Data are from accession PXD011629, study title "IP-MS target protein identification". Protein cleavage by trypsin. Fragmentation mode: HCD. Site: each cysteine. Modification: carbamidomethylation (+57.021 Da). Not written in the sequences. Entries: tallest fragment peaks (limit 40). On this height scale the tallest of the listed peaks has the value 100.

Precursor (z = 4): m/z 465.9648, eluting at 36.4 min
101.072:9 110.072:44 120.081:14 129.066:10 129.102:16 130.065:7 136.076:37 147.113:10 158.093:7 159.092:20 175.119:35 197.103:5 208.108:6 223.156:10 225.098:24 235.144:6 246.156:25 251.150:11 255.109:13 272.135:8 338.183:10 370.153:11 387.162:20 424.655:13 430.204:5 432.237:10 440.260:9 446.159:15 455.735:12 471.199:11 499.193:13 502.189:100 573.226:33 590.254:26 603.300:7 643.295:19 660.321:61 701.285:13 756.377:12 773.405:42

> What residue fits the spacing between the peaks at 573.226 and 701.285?
A difference of 128.059 is observed; it matches glutamine (Q), residue mass 128.059.

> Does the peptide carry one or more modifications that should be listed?
None.

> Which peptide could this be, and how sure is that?
DRDDAQYSHLGGNWAR, probability 0.99

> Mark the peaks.
* 502.19 = b4
* 660.32 = y6
* 110.07 = immonium H
* 773.41 = y7
* 136.08 = immonium Y
* 175.12 = y1
* 573.23 = b5
* 246.16 = y2
* 225.10 = int SH
* 387.16 = b3
* 159.09 = immonium W
* 643.30 = y6-NH3
* 701.29 = b6
* 255.11 = b2-NH3
* 756.38 = y7-NH3
* 455.74 = y8²⁺
* 251.15 = int HL
* 432.24 = y3
* 223.16 = int HL-CO
* 338.18 = int SHL
* 101.07 = immonium Q
* 272.14 = b2
* 158.09 = y1-NH3
* 603.30 = y5
* 208.11 = y3-NH3²⁺
* 197.10 = int SH-CO

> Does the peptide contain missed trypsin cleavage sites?
It contains 1, located after R2.

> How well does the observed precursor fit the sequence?
The computed m/z is 465.9648; the error is therefore +0.1 ppm.

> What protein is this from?
T-cell surface glycoprotein CD3 delta chain (CD3D, P04234, Homo sapiens), residues 154 to 169.

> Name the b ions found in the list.
b2, b3, b4, b5 and b6.